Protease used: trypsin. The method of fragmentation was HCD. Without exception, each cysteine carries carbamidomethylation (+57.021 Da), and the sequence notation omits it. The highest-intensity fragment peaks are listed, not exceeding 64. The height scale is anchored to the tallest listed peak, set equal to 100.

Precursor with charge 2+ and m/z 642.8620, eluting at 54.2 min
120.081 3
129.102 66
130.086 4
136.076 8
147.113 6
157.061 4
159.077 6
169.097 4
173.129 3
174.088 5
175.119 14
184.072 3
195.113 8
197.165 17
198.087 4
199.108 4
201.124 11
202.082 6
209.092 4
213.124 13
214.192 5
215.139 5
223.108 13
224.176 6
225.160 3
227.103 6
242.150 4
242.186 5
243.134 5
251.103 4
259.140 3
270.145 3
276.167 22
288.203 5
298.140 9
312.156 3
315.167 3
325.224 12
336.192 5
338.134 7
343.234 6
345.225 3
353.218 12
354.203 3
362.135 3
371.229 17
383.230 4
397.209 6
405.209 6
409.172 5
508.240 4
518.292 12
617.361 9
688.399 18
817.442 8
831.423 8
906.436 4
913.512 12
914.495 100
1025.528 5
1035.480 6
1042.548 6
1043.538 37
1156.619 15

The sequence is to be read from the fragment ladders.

The precursor has m/z 642.8620 and charge 2+, which gives a neutral mass of 1283.709 Da.

Beginning at water plus a proton (19.018), read the y ions from the C-terminus:
y1 175.119: +156.101 = R
y2 276.167: +101.048 = T
y3 405.209: +129.042 = tentatively E
y4 518.292: +113.083 = L/I
y5 617.361: +99.069 = V
y6 688.399: +71.038 = A
y7 817.442: +129.043 = E
y8 914.495: +97.053 = P
y9 1043.538: +129.043 = E
y10 1156.619: +113.081 = L/I
Remainder from the last y ion to MH+: 128.10 = K

b ladder as read from the N-terminus, with a proton (1.007) as the base:
b2 242.186: +241.179 = maybe K + L/I; order not shown
b3 371.229: +129.043 = E

What the steps support is KLEPEAVL(129.042 Da)TR; they leave the rest open. L is written for L/I.

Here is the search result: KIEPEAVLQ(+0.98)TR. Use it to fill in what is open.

The gap of 129.042 is Q(+0.98), calculated 129.043.
Calculated mass 1283.709 Da; observed 1283.709 Da.

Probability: 0.99
Annotated peaks: y8 (914.495); y9 (1043.538); y2 (276.167); y6 (688.399); b3 (371.229); y10 (1156.619); y1 (175.119); b3-H2O (353.218); y4 (518.292); y5 (617.361); PEA internal (298.140); y7 (817.442); b2-H2O (224.176); PEAV internal (397.209); y3 (405.209); a3 (343.234); EP internal (227.103); b2 (242.186); y9-H2O (1025.528); a2 (214.192); IE internal (243.134); IE-CO internal (215.139); y6-NH3²⁺ (336.192); EP-H2O internal (209.092); EP-CO internal (199.108); y2-NH3 (259.140); b3-NH3 (354.203); b2-NH3 (225.160)